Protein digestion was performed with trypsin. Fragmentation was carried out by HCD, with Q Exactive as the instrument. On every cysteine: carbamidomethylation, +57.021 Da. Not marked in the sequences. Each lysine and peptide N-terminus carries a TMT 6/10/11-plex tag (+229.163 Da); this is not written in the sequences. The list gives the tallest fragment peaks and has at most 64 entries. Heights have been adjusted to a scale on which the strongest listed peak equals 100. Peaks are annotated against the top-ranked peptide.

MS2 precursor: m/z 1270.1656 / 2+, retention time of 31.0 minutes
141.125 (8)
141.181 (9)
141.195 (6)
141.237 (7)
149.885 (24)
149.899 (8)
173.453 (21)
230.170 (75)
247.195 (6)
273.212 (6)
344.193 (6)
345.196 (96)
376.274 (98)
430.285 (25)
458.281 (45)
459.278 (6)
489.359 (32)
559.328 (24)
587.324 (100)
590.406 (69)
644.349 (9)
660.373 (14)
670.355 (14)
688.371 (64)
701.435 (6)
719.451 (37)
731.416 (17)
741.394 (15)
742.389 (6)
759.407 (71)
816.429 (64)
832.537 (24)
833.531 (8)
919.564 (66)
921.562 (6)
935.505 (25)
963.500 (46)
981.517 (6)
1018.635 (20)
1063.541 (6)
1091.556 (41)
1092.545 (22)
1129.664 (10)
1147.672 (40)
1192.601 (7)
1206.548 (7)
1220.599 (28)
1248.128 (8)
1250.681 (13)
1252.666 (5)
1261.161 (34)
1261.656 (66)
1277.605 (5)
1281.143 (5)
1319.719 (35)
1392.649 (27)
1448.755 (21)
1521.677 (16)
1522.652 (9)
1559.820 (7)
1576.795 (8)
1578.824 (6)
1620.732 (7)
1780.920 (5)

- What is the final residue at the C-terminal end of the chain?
  Residue: lysine (K).

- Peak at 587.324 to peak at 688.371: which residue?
  The gap equals 101.047 and corresponds to threonine (T), which has a residue mass of 101.048.

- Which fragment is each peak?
  376.274 (y1 +K), 489.359 (y2 +L), 590.406 (y3 +T), 719.451 (y4 +E), 832.537 (y5 +L), 919.564 (y6 +S), 1018.635 (y7 +V), 1147.672 (y8 +E), 1319.719 (y10 +GD), 660.373 (y10 2+), 1448.755 (y11 +E), 1780.920 (y14 +GFQ), 345.196 (b1 +D), 458.281 (b2 +I), 587.324 (b3 +E), 688.371 (b4 +T), 759.407 (b5 +A), 816.429 (b6 +G), 963.500 (b7 +F), 1091.556 (b8 +Q), 1220.599 (b9 +E), 1277.605 (b10 +G), 1392.649 (b11 +D), 1521.677 (b12 +E), 701.435 (y4-H2O), 1129.664 (y8-H2O), 670.355 (b4-H2O), 741.394 (b5-H2O), 430.285 (a2), 559.328 (a3), 731.416 (a5), 935.505 (a7), 1192.601 (a9), 1261.161 (precursor-H2O 2+), 1261.656 (precursor-NH3 2+), 230.170 (whole tag)

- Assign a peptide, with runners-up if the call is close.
  1. DIETAGFQEGDEVSLETLK [99%]

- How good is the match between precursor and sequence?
  Error in ppm: +2.4 (calculated m/z 1270.1626).

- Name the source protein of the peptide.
  Large ribosomal subunit protein uL15c (RPL15, P25873), residues 165 to 183.